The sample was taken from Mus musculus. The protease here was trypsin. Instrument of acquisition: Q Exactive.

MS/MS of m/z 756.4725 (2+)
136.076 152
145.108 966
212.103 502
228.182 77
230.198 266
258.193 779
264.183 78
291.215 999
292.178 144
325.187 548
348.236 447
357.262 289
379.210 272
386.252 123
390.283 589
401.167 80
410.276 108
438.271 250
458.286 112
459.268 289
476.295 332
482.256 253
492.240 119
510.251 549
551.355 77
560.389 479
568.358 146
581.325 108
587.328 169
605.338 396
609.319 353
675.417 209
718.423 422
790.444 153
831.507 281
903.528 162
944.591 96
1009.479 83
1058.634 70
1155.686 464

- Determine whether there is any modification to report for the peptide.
  Yes. To report: an iTRAQ 4-plex tag on the N-terminus and an iTRAQ 4-plex tag on K11.

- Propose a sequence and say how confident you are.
  (+144.10)-IVPNILLEQGK(+144.10) (confident, 99%)

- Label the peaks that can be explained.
  m/z 291.215: y1
m/z 348.236: y2
m/z 476.295: y3
m/z 605.338: y4
m/z 718.423: y5
m/z 831.507: y6
m/z 944.591: y7
m/z 1058.634: y8
m/z 1155.686: y9
m/z 258.193: b1
m/z 357.262: b2
m/z 568.358: b4
m/z 458.286: y3-H2O
m/z 459.268: y3-NH3
m/z 587.328: y4-H2O
m/z 230.198: a1
m/z 212.103: internal-PN
m/z 325.187: internal-PNI
m/z 438.271: internal-PNIL
m/z 551.355: internal-PNILL
m/z 145.108: tag ion

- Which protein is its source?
  Citrate synthase, mitochondrial (Cs, Q9CZU6), residues 383 to 393.

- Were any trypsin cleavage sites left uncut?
  No.